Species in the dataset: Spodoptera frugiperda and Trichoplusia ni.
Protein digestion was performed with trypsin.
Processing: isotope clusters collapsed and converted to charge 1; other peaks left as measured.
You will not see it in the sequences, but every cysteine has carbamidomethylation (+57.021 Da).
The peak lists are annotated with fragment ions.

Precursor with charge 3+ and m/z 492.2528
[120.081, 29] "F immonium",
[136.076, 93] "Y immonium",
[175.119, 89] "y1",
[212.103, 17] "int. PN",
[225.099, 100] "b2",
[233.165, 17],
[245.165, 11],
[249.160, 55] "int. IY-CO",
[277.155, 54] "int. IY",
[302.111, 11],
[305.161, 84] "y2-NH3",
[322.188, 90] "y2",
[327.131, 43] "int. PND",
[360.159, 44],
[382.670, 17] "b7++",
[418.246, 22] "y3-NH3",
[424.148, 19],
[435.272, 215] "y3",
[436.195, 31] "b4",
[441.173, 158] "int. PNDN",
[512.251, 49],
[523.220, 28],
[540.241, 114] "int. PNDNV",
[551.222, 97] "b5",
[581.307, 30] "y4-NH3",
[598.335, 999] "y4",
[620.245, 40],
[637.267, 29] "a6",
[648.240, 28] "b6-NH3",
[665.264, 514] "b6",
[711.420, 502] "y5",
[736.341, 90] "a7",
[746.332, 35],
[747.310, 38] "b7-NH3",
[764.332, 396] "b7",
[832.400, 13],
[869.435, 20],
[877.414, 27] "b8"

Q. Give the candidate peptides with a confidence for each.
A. SHPNDNVIYLFR
Probability correct: 99%
Competing matches: -

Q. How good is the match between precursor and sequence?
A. A theoretical m/z of 492.2528 puts the error at +0.1 ppm.

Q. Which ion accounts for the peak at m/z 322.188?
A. What appears at m/z 322.188 is y2, namely the last 2 residues (FR), charge 1+.

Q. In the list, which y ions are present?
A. y1, y2, y3, y4 and y5.